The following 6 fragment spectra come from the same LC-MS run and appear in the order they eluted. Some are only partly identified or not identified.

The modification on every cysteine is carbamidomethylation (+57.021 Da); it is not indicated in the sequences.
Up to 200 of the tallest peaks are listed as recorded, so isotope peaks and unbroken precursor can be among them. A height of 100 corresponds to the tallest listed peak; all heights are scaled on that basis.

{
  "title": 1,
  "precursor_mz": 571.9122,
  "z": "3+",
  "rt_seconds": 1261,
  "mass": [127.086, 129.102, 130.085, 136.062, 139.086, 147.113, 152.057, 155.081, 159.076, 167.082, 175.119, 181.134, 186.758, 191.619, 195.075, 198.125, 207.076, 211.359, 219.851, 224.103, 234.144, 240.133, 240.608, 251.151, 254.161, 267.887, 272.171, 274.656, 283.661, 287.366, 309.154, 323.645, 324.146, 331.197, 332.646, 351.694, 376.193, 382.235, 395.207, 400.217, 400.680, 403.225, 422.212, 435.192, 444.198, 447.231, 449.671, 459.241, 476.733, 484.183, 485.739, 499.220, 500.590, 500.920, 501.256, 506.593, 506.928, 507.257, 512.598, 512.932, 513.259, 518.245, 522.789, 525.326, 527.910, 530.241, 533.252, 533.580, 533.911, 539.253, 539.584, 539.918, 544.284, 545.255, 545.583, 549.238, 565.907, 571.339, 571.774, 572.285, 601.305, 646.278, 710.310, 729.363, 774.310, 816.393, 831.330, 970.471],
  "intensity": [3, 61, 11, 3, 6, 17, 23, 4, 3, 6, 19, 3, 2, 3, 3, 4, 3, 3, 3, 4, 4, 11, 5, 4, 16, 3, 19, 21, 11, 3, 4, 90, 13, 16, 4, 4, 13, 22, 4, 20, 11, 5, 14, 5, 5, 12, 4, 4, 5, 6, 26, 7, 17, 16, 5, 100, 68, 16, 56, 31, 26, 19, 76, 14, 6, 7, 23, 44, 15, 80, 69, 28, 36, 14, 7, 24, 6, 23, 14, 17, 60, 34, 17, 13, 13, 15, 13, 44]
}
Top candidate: RRS[Phospho]PS[Phospho]PGSQGPAGSGR (99%)
Precursor mass error: +0.2 ppm; Cleavages seen: 9 of 15
Matched peaks: y1 = 175.119; b3-H3PO4^2 = 191.619; b3^2 = 240.608; b5-H3PO4^2 = 323.645; b5-H3PO4^2+i = 324.146; y4 = 376.193; b3-H3PO4 = 382.235; b7-H3PO4^2 = 400.680; b8-H3PO4^2 = 444.198; y5 = 447.231; b7^2 = 449.671; y11-H2O^2 = 476.733; b8-H2O^2 = 484.183; y11^2 = 485.739; prec-H3PO4^3 = 539.253; prec-H3PO4^3+i = 539.584; prec-H3PO4^3+2i = 539.918; y6 = 544.284; prec-H2O^3 = 565.907; y7 = 601.305; b5-H3PO4 = 646.278; y8 = 729.363; y9 = 816.393; y11 = 970.471

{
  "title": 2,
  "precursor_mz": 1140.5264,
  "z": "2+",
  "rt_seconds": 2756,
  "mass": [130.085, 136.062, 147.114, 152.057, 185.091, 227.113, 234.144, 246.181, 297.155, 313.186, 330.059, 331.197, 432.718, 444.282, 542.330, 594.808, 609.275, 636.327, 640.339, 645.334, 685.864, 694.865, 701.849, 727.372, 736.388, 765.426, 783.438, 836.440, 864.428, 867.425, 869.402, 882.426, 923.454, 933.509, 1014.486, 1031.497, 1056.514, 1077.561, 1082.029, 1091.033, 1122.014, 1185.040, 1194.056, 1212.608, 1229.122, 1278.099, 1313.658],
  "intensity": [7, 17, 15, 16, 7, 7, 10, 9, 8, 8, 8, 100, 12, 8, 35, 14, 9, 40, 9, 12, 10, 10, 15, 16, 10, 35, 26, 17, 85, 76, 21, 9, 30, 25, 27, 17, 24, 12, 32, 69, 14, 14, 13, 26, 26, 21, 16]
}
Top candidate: S[Phospho]PSTTYLHTPTPSEDAAIPSK (80%)
Matched peaks: y1-NH3 = 130.085; y1 = 147.114; y2 = 234.144; y3-H2O = 313.186; y3 = 331.197; y4 = 444.282; y12 = 1212.608; y13 = 1313.658

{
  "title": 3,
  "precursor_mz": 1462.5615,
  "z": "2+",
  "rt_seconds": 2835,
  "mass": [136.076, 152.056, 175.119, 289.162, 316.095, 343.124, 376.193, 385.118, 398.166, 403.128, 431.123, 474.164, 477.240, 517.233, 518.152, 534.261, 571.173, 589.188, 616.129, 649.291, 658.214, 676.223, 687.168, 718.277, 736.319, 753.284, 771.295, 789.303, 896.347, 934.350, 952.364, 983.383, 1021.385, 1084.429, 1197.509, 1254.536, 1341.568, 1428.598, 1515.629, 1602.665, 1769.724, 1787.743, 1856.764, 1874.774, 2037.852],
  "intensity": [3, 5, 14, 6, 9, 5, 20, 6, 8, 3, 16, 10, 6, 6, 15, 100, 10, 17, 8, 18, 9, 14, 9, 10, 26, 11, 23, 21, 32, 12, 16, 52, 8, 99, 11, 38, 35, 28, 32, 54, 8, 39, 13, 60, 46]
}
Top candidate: ASDS[Phospho]MDSLYSGQSSSSGITSCSDGTSNR (65%) / AS[Phospho]DSMDSLYSGQSSSSGITSCSDGTSNR (35%)
Positional isomers that this scan does not fully resolve.
Matched peaks under the best match: immonium Y = 136.076; y1 = 175.119; y2 = 289.162; b4-H3PO4 = 343.124; y3 = 376.193; b5-H3PO4 = 474.164; y4 = 477.240; y5-NH3 = 517.233; y5 = 534.261; b6-H3PO4 = 589.188; y6 = 649.291; b7-H3PO4 = 676.223; b6 = 687.168; y7 = 736.319; b8-H3PO4 = 789.303; y8 = 896.347; b9-H3PO4 = 952.364; y9 = 983.383; y10 = 1084.429; y11 = 1197.509; y12 = 1254.536; y13 = 1341.568; y14 = 1428.598; y15 = 1515.629; y16 = 1602.665; y18-H2O = 1769.724; y18 = 1787.743; y19-H2O = 1856.764; y19 = 1874.774; y20 = 2037.852

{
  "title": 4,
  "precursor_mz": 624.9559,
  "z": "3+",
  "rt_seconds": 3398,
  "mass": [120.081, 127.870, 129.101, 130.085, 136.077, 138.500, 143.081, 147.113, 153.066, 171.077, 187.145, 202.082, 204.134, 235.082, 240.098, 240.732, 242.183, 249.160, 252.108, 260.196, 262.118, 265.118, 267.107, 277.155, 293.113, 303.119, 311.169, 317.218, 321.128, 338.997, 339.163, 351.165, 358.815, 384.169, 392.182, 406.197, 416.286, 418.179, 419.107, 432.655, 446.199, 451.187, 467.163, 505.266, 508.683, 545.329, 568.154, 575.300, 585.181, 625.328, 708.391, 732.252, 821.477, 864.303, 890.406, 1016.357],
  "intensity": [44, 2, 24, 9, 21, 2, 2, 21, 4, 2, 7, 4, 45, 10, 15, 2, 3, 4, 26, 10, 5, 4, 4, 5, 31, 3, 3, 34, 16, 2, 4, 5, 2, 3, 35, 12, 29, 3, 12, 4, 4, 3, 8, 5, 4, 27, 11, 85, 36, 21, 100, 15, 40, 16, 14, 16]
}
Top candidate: NHS[Phospho]PSFNSTIYEVIGK (99%)
Precursor mass error: +0.2 ppm; Cleavages seen: 10 of 15
Matched peaks: immonium F = 120.081; y1-H2O = 129.101; y1-NH3 = 130.085; immonium Y = 136.077; y1 = 147.113; NS internal = 202.082; y2 = 204.134; b2-NH3 = 235.082; IY-CO internal = 249.160; b2 = 252.108; FN internal = 262.118; YE-CO internal = 265.118; IY internal = 277.155; YE internal = 293.113; y3 = 317.218; b3-H3PO4 = 321.128; YEV internal = 392.182; IYE internal = 406.197; y4 = 416.286; b4-H3PO4 = 418.179; b3 = 419.107; b7^2 = 432.655; PSFN internal = 446.199; b8-H2O^2 = 467.163; IYEV internal = 505.266; y5 = 545.329; b5-H2O = 585.181; y6 = 708.391; b6-H2O = 732.252; y7 = 821.477; b7 = 864.303

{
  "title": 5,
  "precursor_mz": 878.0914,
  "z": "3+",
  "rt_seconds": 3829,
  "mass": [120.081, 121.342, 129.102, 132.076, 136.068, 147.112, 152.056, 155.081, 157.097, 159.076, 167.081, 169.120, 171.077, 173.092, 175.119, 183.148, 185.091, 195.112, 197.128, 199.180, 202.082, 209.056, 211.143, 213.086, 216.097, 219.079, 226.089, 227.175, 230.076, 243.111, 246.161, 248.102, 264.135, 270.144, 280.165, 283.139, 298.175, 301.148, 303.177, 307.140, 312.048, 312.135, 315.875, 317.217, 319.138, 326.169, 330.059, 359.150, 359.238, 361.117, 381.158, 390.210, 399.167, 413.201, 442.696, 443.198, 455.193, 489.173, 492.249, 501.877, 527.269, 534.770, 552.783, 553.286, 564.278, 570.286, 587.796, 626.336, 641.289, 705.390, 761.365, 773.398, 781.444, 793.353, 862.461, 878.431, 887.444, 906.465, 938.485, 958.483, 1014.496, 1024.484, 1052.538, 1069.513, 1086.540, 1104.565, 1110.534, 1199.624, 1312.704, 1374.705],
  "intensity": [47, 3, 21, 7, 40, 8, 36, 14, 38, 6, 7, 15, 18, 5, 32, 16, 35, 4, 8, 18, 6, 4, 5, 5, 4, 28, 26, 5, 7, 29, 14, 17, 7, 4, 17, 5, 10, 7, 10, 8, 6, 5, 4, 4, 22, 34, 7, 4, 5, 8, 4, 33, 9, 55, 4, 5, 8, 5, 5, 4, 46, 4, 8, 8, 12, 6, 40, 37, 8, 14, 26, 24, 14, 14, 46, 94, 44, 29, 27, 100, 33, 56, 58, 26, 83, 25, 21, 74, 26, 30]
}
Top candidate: SPLDPMTS[Phospho]PGSGLILQANFVHSQR (85%) / SPLDPMT[Phospho]SPGSGLILQANFVHSQR (10%)
Positional isomers that this scan does not fully resolve.
Precursor mass error: +0.3 ppm; Cleavages seen: 16 of 23
Matched peaks under the best match: immonium F = 120.081; PG internal = 155.081; a2 = 157.097; b2-H2O = 167.081; y1 = 175.119; PL-CO internal = 183.148; b2 = 185.091; LI-CO internal = 199.180; GSG internal = 202.082; PL internal = 211.143; DP internal = 213.086; SQ internal = 216.097; LI internal = 227.175; y4^2 = 264.135; b3-H2O = 280.165; b3 = 298.175; y2 = 303.177; PLD internal = 326.169; y3 = 390.210; b4 = 413.201; b5-H2O = 492.249; y4 = 527.269; y9-H2O^2 = 534.770; y5 = 626.336; b6 = 641.289; y6 = 773.398; y16^2 = 862.461; y7 = 887.444; y8 = 958.483; y9-NH3 = 1069.513; y9 = 1086.540; y20^2 = 1110.534; y10 = 1199.624; y11 = 1312.704

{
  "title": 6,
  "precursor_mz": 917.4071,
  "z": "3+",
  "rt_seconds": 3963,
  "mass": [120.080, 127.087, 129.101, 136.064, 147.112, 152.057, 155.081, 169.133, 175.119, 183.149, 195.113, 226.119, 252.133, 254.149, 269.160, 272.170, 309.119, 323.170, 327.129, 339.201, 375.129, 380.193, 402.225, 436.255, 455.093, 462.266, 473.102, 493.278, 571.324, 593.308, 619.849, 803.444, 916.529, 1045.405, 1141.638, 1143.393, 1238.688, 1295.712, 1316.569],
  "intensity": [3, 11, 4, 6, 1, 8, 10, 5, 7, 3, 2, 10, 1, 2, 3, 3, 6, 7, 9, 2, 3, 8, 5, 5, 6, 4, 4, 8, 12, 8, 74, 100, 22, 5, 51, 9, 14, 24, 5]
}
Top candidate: ESQMT[Phospho]PSHGGS[Phospho]PVGPPQLPIMSSLR (55%) / ES[Phospho]QMTPSHGGS[Phospho]PVGPPQLPIMSSLR (15%) / ESQMTPS[Phospho]HGGS[Phospho]PVGPPQLPIMSSLR (5%) / ESQMT[Phospho]PS[Phospho]HGGSPVGPPQLPIMSSLR (5%)
Positional isomers that this scan does not fully resolve.
Matched peaks under the best match: GP-CO internal = 127.087; GP internal = 155.081; y1 = 175.119; PP internal = 195.113; PQ internal = 226.119; GPP internal = 252.133; PVG internal = 254.149; PPQ internal = 323.170; b3-H2O = 327.129; PQL internal = 339.201; GPPQ internal = 380.193; y7^2 = 402.225; PPQL internal = 436.255; y4 = 462.266; y10^2 = 571.324; y5 = 593.308; y11^2 = 619.849; y7 = 803.444; y10 = 1141.638; y11 = 1238.688; y12 = 1295.712

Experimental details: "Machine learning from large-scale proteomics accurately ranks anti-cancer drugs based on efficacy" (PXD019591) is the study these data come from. The biological source of the sample is Homo sapiens. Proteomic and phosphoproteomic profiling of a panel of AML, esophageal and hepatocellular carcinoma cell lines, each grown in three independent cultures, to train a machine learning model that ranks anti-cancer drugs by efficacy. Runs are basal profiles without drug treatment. enzyme=trypsin. Spectra from Q Exactive Plus.